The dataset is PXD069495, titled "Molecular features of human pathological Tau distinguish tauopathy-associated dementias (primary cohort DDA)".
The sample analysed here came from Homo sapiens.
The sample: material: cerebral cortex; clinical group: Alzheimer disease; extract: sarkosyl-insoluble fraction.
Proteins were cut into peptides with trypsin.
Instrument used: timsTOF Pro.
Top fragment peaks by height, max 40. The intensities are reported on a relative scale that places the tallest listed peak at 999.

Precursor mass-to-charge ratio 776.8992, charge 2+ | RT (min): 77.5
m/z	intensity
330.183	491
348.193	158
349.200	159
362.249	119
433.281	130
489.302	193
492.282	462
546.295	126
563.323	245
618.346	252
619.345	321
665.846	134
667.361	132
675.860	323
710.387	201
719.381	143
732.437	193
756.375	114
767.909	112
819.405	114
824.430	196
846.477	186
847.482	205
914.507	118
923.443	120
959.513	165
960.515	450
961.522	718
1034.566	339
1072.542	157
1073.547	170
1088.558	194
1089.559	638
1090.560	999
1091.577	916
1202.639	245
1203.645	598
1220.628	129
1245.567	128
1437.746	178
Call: GFQEGPLNFAPTFK (almost certain)
Modifications: none
Chemical formula: C74H105N17O20
Theoretical neutral mass: 1551.7722 Da
Explained intensity: 17%
Cleavages seen: 7 of 13
Ion assignments: 492.282 (y4), 563.323 (y5), 710.387 (y6), 824.430 (y7), 1034.566 (y9), 546.295 (y10 2+), 1220.628 (y11), 665.846 (y12-H2O 2+)